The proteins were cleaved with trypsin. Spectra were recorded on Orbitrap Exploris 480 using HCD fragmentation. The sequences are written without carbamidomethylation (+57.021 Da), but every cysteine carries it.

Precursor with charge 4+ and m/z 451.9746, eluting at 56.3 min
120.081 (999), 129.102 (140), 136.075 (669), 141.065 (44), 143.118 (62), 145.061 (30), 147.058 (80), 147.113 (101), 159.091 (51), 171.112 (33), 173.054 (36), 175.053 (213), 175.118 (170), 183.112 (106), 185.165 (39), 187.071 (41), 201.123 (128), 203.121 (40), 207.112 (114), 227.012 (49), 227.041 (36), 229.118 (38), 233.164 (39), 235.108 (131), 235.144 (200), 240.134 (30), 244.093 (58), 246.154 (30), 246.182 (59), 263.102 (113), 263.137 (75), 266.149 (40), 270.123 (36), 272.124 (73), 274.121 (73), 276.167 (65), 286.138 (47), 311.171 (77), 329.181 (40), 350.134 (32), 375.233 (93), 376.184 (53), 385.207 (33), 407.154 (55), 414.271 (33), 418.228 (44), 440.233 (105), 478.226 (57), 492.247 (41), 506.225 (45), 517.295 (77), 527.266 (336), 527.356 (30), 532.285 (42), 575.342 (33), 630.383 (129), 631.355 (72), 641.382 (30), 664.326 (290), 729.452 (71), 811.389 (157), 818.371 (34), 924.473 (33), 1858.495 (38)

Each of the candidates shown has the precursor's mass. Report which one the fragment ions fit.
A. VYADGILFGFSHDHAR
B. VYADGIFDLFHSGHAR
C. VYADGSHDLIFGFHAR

B: VYADGIFDLFHSGHAR. b and y ions with a match: 4 for A, 9 for B and 4 for C.

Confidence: 0.99
Matched peaks:
ion	m/z
immonium F	120.081
immonium Y	136.075
GI-CO internal	143.118
SG internal	145.061
GI internal	171.112
DG internal	173.054
y1	175.118
AD internal	187.071
DL-CO internal	201.123
YA-CO internal	207.112
DL internal	229.118
YA internal	235.108
a2	235.144
ADG internal	244.093
y2	246.154
FD internal	263.102
b2	263.137
DGI internal	286.138
YAD internal	350.134
IFD internal	376.184
YADG internal	407.154
y4	440.233
a5	478.226
b5	506.225
y5	527.266
y6	664.326
y7	811.389
y8	924.473